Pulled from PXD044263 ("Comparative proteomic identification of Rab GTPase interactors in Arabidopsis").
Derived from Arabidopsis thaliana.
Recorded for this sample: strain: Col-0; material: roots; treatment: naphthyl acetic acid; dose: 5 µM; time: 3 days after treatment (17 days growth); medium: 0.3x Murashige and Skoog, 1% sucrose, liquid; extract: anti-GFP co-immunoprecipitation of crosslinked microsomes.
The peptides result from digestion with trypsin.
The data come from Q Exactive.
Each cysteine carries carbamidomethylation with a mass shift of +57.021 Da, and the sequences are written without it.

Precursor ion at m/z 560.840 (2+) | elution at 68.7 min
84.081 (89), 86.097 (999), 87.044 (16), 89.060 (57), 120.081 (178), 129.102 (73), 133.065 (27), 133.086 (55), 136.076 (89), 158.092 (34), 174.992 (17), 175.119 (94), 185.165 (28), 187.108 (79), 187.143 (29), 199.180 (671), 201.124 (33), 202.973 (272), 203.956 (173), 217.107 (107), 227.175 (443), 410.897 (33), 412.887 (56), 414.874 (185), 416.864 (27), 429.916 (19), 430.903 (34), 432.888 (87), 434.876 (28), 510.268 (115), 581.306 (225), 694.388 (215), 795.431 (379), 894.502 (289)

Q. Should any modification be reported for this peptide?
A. No modification to report.

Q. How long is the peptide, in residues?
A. Peptide length = 10 residues.

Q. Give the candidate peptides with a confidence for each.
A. LLVTLASTFR
Confidence: almost certain

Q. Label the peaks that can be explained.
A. 175.119 [y1]; 510.268 [y4]; 581.306 [y5]; 694.388 [y6]; 795.431 [y7]; 894.502 [y8]; 227.175 [b2]; 158.092 [y1-17]; 199.180 [a2]; 201.124 [int. VT]; 86.097 [Imm-L/I]; 120.081 [Imm-F]

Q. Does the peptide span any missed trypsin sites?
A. No site was missed.

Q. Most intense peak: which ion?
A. At m/z 86.097: Imm-L/I, corresponding to the immonium ion of leucine or isoleucine.

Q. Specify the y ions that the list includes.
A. y1, y4, y5, y6, y7 and y8.

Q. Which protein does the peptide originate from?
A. Annexin D3 (ANN3, Q9SE45), residues 153 to 162; number of other genes with the same peptide: 2.